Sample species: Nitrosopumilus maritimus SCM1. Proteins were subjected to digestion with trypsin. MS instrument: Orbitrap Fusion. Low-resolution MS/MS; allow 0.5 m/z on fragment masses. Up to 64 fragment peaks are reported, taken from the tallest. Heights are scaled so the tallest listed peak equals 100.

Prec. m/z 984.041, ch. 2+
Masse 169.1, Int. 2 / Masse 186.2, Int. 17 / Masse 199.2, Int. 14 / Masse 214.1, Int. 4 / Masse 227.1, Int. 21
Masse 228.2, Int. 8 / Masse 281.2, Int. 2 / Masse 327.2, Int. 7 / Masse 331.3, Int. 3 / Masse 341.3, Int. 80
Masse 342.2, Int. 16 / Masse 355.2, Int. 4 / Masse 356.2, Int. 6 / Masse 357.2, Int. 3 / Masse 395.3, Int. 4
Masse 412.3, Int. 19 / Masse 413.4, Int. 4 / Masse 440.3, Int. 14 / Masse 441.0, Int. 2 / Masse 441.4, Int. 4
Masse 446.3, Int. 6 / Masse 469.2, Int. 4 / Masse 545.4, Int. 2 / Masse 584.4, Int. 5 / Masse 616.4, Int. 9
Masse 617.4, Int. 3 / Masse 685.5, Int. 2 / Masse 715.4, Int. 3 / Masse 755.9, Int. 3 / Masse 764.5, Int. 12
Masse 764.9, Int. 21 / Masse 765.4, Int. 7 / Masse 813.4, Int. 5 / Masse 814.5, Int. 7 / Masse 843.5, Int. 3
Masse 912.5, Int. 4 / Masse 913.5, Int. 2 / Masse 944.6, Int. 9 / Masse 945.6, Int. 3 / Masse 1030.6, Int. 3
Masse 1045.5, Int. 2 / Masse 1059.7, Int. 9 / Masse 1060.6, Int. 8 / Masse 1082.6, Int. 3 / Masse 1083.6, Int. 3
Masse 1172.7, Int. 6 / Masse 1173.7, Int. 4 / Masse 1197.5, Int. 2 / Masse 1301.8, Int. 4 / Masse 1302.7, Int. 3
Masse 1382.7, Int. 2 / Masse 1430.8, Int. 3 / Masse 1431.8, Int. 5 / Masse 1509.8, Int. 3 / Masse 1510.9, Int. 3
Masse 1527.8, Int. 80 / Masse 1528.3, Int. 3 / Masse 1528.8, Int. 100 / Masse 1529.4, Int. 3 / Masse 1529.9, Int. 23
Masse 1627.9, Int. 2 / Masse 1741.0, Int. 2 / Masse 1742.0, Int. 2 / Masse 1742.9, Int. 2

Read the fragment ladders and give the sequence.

The precursor is at m/z 984.041, its charge is 2+, and its neutral mass is 1966.067 Da.

y ladder (C-terminus first), start = water + proton (19.018):
y(n) 331.3: +312.3 = tentatively R + R
y(n) 446.3: +115.0 = D
y(n) 545.4: +99.1 = V
y(n) 616.4: +71.0 = A
y(n) 715.4: +99.0 = V
y(n) 843.5: +128.1 = K/Q
y(n) 944.6: +101.1 = T
y(n) 1059.7: +115.1 = D
y(n) 1172.7: +113.0 = L/I
y(n) 1301.8: +129.1 = E
y(n) 1430.8: +129.0 = E
y(n) 1527.8: +97.0 = P
y(n) 1741.0: +213.2 = possibly G + R, or N + V (order not shown)
Mass difference, last y ion to MH+: 226.1 = possibly E + P, or L/I + L/I (order not shown)

The b series goes from the N-terminus, and its starting value is a proton (1.007):
b2 227.1: +226.1 = possibly E + P, or L/I + L/I (order not shown)
b3 341.3: +114.2 = N
b4 440.3: +99.0 = V

Result: [gap 226.1]NVPEELDT(K/Q)VAVD[gap 312.3], incomplete where a mass is shown. Each L may be isoleucine.

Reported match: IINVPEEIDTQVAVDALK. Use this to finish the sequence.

II weighs 226.168, for the gap of 226.1.
ALK weighs 312.216, for the gap of 312.3.
Calculated mass 1966.062 Da; observed 1966.067 Da.

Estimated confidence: 99%
Ion assignments:
* 331.3 = y_3
* 446.3 = y_4
* 545.4 = y_5
* 616.4 = y_6
* 715.4 = y_7
* 843.5 = y_8
* 944.6 = y_9
* 1059.7 = y_10
* 1172.7 = y_11
* 1301.8 = y_12
* 1430.8 = y_13
* 1527.8 = y_14
* 764.5 = y_14^2
* 1741.0 = y_16
* 227.1 = b_2
* 341.3 = b_3
* 440.3 = b_4
* 1509.8 = y_14-H2O
* 1510.9 = y_14-NH3
* 199.2 = a_2
* 412.3 = a_4
* 617.4 = y_6 iso1
* 945.6 = y_9 iso1
* 1173.7 = y_11 iso1
* 1302.7 = y_12 iso1
* 1742.0 = y_16 iso1